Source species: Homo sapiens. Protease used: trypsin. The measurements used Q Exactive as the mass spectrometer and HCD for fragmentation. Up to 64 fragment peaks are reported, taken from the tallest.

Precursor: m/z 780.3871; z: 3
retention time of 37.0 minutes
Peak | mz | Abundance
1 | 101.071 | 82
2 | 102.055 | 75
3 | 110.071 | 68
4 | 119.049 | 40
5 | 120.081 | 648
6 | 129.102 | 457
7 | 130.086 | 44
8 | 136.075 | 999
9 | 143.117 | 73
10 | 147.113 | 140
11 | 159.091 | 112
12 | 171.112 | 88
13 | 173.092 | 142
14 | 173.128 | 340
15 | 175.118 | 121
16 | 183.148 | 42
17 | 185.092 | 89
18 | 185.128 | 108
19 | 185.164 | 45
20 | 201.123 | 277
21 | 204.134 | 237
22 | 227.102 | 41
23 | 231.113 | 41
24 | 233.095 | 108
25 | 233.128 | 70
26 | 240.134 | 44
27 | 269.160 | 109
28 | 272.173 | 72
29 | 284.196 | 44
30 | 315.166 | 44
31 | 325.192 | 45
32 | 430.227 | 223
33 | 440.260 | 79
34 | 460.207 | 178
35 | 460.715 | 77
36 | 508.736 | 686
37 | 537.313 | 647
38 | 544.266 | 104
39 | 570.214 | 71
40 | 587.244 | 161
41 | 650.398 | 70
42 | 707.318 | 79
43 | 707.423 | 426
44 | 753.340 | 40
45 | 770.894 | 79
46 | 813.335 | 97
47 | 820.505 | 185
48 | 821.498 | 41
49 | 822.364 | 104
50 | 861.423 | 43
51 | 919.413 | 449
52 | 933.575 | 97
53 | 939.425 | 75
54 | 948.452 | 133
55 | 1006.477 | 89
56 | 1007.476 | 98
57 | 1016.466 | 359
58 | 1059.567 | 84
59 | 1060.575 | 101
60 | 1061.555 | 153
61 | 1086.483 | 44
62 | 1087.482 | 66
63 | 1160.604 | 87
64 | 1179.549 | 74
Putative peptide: SLVDEFKELVYPPDYNPEGK
Estimated probability: 0.99
Modifications: none
Molecular formula: C108H159N23O35
Theoretical neutral mass: 2338.1369 Da
Precursor error: +1.1 ppm
Protein: X-ray repair cross-complementing protein 6 (XRCC6, P12956)
Position in protein: 520-539
Species: Homo sapiens
Specificity: one end was not made by the enzyme
Ion assignments:
y1 +K: 147.113
y2 +G: 204.134
y4 +PE: 430.227
y7 +DYN: 822.364
y8 +P: 919.413
y8^2: 460.207
y9 +P: 1016.466
y9^2: 508.736
y10 +Y: 1179.549
b2 +SL: 201.123
b5 +VDE: 544.266
b8 +FKE: 948.452
b9 +L: 1061.555
b10 +V: 1160.604
y1-18: 129.102
y1-17: 130.086
y3-18: 315.166
a2: 173.128
internal PE: 227.102
internal PPDYN: 587.244
Imm-E: 102.055
Imm-F: 120.081
Imm-Y: 136.075